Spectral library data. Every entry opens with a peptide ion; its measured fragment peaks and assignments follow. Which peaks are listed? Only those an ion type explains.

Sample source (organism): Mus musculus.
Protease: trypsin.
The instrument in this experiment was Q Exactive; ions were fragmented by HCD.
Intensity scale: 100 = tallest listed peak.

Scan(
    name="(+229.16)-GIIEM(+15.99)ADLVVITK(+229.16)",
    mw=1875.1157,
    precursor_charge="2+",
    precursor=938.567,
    ions={
    230.171: (100.0, "tag ion"),
    259.197: (15.8, "a1"),
    287.192: (71.9, "b1"),
    372.281: (59.7, "a2"),
    376.276: (62.2, "y1"),
    400.276: (77.3, "b2"),
    459.314: (3.2, "y2-H2O"),
    477.324: (62.4, "y2"),
    485.365: (19.4, "a3"),
    513.361: (44.5, "b3"),
    590.408: (48.7, "y3"),
    614.408: (17.1, "a4"),
    642.403: (49.5, "b4"),
    689.477: (33.3, "y4"),
    725.441: (13.4, "b5-CH4SO"),
    788.544: (12.7, "y5"),
    796.477: (9.6, "b6-CH4SO"),
    901.629: (18.2, "y6"),
    906.567: (79.8, "precursor-CH4SO²⁺"),
    911.504: (58.9, "b7-CH4SO"),
    975.502: (12.2, "b7"),
    1016.658: (7.3, "y7"),
    1024.589: (19.9, "b8-CH4SO"),
    1087.696: (6.5, "y8"),
    1088.584: (4.3, "b8"),
    1123.659: (21.9, "b9-CH4SO"),
    1170.732: (8.0, "y9-CH4SO"),
    1222.726: (12.8, "b10-CH4SO"),
    1299.765: (7.1, "y10-CH4SO"),
    1335.801: (4.3, "b11-CH4SO")
}
)
How sure: confident, 99%

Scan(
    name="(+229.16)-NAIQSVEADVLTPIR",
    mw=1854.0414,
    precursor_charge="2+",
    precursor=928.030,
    ions={
    158.093: (6.7, "y1-NH3"),
    175.119: (26.5, "y1"),
    183.150: (11.5, "int(PI-CO)"),
    187.107: (7.9, "int(SV)"),
    199.108: (5.9, "int(TP)"),
    211.144: (6.3, "int(PI)"),
    230.171: (100.0, "tag ion"),
    316.219: (17.0, "a1"),
    344.214: (59.5, "b1"),
    368.229: (15.6, "y3-NH3"),
    385.257: (10.2, "y3"),
    387.256: (31.3, "a2"),
    415.251: (62.6, "b2"),
    500.340: (7.8, "a3"),
    528.335: (35.8, "b3"),
    628.400: (5.5, "a4"),
    656.394: (19.5, "b4"),
    698.456: (39.8, "y6"),
    725.416: (5.5, "b5-H2O"),
    743.427: (15.9, "b5"),
    884.519: (8.0, "y8"),
    919.518: (8.6, "precursor-NH3²⁺"),
    1013.564: (5.4, "y9"),
    1157.603: (11.3, "b9"),
    1199.671: (5.3, "y11"),
    1200.664: (5.7, "y11+i"),
    1310.708: (5.5, "y12-NH3")
}
)
How sure: confident, 99%

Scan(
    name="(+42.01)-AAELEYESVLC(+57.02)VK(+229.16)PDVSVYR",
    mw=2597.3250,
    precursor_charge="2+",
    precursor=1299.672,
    ions={
    102.055: (9.3, "imm. E"),
    112.087: (2.5, "imm. R-NH3"),
    114.055: (2.9, "b1"),
    136.076: (17.8, "imm. Y"),
    158.092: (3.8, "y1-NH3"),
    173.092: (3.7, "int(AE-CO)"),
    175.119: (18.8, "y1"),
    185.092: (50.3, "b2"),
    201.087: (64.8, "int(AE)"),
    213.087: (4.2, "int(PD)"),
    215.139: (4.6, "int(EL-CO)"),
    225.123: (3.5, "int(EL-H2O)"),
    230.170: (39.0, "tag ion"),
    243.134: (19.1, "int(EL)"),
    265.118: (3.3, "int(EY-CO)"),
    275.102: (3.0, "int(EY-H2O)"),
    286.140: (8.5, "a3"),
    293.113: (6.7, "int(EY)"),
    312.155: (3.2, "int(PDV)"),
    314.134: (100.0, "b3"),
    314.170: (5.4, "int(AEL)"),
    321.156: (8.1, "y2-NH3"),
    338.182: (2.6, "y2"),
    354.165: (3.7, "int(ELE-H2O)"),
    372.177: (4.3, "int(ELE)"),
    399.223: (6.6, "a4"),
    406.196: (2.5, "int(LEY)"),
    427.219: (51.1, "b4"),
    437.251: (2.7, "y3"),
    443.215: (5.3, "int(AELE)"),
    524.283: (6.3, "y4"),
    556.261: (30.2, "b5"),
    605.339: (3.3, "y5-H2O"),
    623.351: (57.4, "y5"),
    669.409: (2.6, "int(VK(+229.16)PD)"),
    719.324: (6.6, "b6"),
    738.377: (2.5, "y6"),
    835.430: (18.8, "y7"),
    875.989: (3.7, "y13²⁺"),
    876.490: (4.4, "y13²⁺+i"),
    1192.684: (3.6, "y8"),
    1193.689: (3.9, "y8+i"),
    1451.779: (6.0, "y10"),
    1564.864: (3.2, "y11")
}
)
How sure: confident, 99%